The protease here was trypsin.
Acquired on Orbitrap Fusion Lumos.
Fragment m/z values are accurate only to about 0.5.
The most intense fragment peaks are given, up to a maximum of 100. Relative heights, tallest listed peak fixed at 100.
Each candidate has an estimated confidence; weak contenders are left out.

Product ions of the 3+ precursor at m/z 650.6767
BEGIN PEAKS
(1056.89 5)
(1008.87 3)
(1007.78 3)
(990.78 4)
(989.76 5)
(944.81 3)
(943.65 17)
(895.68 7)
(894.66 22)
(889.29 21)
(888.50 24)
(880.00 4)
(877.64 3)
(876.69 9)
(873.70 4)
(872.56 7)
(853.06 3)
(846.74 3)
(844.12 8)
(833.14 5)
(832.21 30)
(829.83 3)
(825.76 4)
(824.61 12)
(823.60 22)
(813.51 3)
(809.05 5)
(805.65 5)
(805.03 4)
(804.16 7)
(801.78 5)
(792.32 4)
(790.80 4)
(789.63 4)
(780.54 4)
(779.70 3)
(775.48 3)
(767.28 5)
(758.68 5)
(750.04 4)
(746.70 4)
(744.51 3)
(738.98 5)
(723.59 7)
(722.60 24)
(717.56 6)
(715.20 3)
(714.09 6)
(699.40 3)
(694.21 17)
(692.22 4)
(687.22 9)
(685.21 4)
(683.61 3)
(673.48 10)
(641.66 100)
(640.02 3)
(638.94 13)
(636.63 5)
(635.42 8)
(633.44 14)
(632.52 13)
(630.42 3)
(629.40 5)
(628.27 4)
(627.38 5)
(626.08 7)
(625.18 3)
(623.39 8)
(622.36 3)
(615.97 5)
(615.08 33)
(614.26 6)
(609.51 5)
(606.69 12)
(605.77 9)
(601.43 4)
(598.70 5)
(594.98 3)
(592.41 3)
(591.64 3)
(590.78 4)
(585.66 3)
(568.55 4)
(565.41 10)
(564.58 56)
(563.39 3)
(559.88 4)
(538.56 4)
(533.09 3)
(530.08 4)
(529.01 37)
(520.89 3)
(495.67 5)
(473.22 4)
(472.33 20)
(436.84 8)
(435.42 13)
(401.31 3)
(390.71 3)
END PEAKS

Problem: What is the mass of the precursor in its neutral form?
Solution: Result 1949.008 Da; calc: (m/z − 1.00728) × 3.

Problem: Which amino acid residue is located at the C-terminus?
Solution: That is arginine (R).

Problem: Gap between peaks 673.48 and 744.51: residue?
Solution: Measured gap 71.03 versus residue mass 71.04: a match to alanine (A).

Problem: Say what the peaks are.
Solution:
  435.42 y3 +FLR
  722.60 y6 +ASE
  823.60 y7 +T
  894.66 y8 +A
  1007.78 y9 +I
  673.48 b6
  744.51 b7 +A
  872.56 b9 +GA
  943.65 b10 +A
  529.01 b11 2+ +I
  615.08 b13 2+ +AT
  694.21 b15 2+ +AS
  832.21 b17 2+ +EF
  888.50 b18 2+ +L
  633.44 y5-H2O
  876.69 y8-H2O
  687.22 y14-H2O 2+
  641.66 b14-H2O 2+
  472.33 b4-NH3 or b10 2+
  564.58 y4 or b12 2+
  723.59 y6 isotope
  824.61 y7 isotope
  873.70 b9 isotope
  895.68 y8 isotope
  944.81 b10 isotope

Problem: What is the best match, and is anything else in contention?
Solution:
1. M(+15.99)VQNAIAGAAIATASEFLR (confidence 0.99)